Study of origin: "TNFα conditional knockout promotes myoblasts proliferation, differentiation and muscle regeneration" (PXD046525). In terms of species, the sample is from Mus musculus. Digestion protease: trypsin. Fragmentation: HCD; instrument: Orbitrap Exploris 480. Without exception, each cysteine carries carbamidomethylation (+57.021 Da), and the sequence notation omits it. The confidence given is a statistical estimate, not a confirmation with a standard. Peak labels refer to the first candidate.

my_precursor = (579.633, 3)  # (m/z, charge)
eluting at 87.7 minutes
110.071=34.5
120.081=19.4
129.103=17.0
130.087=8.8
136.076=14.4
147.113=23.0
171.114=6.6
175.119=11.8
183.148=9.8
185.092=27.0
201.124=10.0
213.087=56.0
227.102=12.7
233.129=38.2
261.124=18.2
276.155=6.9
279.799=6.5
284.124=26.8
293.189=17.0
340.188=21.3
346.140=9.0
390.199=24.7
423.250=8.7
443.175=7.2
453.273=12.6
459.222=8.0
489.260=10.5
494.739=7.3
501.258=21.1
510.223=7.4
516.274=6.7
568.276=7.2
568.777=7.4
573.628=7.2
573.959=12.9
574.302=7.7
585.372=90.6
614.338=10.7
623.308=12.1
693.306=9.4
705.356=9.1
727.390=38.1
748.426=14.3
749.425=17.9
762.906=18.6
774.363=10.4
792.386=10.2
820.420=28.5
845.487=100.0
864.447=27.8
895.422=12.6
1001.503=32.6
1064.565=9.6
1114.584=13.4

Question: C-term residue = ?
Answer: The residue is lysine (K).

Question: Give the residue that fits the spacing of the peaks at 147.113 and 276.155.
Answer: The interval measures 129.042 and matches glutamate (E), residue mass 129.043.

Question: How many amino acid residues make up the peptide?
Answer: The peptide is 15 residues long.

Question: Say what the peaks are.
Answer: 110.071 is imm(H); 120.081 is imm(F); 129.103 is y1-H2O; 130.087 is y1-NH3; 147.113 is y1; 185.092 is a2; 213.087 is b2; 227.102 is PE internal; 276.155 is y2; 284.124 is b3; 340.188 is PEL internal; 390.199 is y3; 453.273 is PELI internal; 489.260 is y4; 494.739 is b9^2+; 501.258 is y8^2+; 510.223 is b5; 568.276 is b10^2+; 568.777 is b10^2+ 13C; 573.628 is p-H2O^3+; 573.959 is p-NH3^3+; 614.338 is y10^2+; 623.308 is b6; 705.356 is PELIHD internal; 727.390 is y12^2+; 749.425 is y6; 762.906 is y13^2+; 820.420 is y14^2+; 864.447 is y7; 1001.503 is y8; 1114.584 is y9

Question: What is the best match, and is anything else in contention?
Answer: PDAPELIHDFLVNEK [0.99]

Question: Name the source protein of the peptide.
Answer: Coatomer subunit beta (Copb1, Q9JIF7), residues 171 to 185.

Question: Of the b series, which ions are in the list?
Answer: b2, b3, b5, b6, b9 and b10.

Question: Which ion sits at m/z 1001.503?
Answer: At m/z 1001.503 the ion is y8, which denotes the last 8 residues (HDFLVNEK), charge 1+.

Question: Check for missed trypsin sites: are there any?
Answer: None.